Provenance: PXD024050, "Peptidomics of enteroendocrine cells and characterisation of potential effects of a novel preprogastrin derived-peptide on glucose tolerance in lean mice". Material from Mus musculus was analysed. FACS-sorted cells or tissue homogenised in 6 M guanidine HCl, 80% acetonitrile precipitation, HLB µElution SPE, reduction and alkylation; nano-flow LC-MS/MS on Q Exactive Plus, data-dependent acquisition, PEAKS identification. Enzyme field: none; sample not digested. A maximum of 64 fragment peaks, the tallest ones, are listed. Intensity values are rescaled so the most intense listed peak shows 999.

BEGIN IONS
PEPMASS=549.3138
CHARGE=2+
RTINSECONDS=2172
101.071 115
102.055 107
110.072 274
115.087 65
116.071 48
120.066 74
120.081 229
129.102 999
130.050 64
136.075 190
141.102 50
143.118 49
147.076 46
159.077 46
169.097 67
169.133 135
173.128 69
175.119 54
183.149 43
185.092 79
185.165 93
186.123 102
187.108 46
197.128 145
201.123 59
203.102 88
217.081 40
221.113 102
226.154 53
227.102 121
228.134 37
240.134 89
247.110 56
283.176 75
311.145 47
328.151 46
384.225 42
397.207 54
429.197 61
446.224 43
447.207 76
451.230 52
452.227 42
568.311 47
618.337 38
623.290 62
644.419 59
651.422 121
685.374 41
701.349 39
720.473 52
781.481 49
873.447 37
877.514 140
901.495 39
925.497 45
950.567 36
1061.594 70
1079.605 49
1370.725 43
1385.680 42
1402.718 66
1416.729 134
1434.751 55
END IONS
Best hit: PVIKGGVPETT (fairly high)
Modifications: none
Chemical formula: C49H84N12O16
Calculated monoisotopic mass: 1096.6128 Da
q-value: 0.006
Protein match: Aldehyde dehydrogenase, dimeric NADP-preferring (Aldh3a1, P47739)
Residues: 164-174
Observed mass: 1096.613 Da
Order not fixed by the main ion series: P1-V2, I3-V7, P8-E9
Assigned peaks: [(197.128, "b2"), (877.514, "b9"), (169.133, "a2"), (651.422, "b7"), (102.055, "y1-18"), (221.113, "y2"), (203.102, "y2-18"), (447.207, "y4"), (120.066, "y1"), (429.197, "y4-18"), (901.495, "y9")]